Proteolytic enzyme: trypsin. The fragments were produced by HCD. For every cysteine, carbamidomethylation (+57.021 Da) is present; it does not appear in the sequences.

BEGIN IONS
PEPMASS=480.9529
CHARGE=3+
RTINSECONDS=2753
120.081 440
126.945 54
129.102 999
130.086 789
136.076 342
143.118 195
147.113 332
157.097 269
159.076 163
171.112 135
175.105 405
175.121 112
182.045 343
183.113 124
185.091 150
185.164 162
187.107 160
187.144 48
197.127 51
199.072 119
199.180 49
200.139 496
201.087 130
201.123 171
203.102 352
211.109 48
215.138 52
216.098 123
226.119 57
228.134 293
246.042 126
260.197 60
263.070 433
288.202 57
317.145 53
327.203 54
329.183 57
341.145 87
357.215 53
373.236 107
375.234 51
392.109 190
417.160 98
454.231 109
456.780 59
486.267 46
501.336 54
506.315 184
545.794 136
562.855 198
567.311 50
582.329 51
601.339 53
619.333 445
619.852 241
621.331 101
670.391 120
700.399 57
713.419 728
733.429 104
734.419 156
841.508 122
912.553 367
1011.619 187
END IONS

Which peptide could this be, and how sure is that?
TTNLVAKPDQLIK
Confidence in the match: very high, 99%

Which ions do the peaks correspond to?
129.102  y1-18
130.086  y1-17
147.113  y1
175.105  a2
185.091  b2-18
187.144  y3^2
203.102  b2
260.197  y2
317.145  b3
327.203  int. NLV
329.183  int. TNL
341.145  int. PDQ
357.215  y6^2
454.231  int. PDQL
456.780  y8^2
501.336  y4
506.315  y9^2
562.855  y10^2
567.311  int. PDQLI
582.329  b6-18
713.419  y6
841.508  y7
912.553  y8
1011.619  y9

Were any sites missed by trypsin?
No.

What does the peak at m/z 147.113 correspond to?
That's y1 at m/z 147.113, in other words the last residue (K), charge 1+.

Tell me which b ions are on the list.
b2 and b3.

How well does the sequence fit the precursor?
The deviation from the calculated m/z of 480.9522 is +1.4 ppm.